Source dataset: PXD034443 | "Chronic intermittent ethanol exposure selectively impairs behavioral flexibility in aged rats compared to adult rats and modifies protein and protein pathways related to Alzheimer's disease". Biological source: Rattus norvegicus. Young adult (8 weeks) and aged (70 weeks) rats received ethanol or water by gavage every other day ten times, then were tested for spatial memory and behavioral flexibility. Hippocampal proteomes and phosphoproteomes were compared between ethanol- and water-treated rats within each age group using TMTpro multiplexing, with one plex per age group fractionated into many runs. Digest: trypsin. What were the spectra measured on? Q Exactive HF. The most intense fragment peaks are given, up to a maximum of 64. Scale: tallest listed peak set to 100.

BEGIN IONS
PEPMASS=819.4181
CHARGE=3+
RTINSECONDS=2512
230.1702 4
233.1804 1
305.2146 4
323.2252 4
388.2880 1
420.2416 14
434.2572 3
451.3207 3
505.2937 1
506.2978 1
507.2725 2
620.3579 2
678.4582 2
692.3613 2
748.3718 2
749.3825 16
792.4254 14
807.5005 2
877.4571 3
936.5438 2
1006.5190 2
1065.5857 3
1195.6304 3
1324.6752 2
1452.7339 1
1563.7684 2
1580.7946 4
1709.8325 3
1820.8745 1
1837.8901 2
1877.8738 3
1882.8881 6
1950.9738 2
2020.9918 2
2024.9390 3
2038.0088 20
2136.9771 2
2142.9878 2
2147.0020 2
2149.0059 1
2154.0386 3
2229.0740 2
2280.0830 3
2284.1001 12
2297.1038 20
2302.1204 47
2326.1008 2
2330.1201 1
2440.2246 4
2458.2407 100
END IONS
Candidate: (tmtpro)-N(deam)SLQEQQEEEEEARK(tmtpro), 60%; alternatively (tmtpro)-NSLQEQQ(deam)EEEEEARK(tmtpro), 10%
Assignments, taking the likeliest candidate:
451.32  y1
678.46  y3
807.50  y4
936.54  y5
1065.59  y6
420.24  b1
507.27  b2
620.36  b3
877.46  b5
305.21  cleaved tag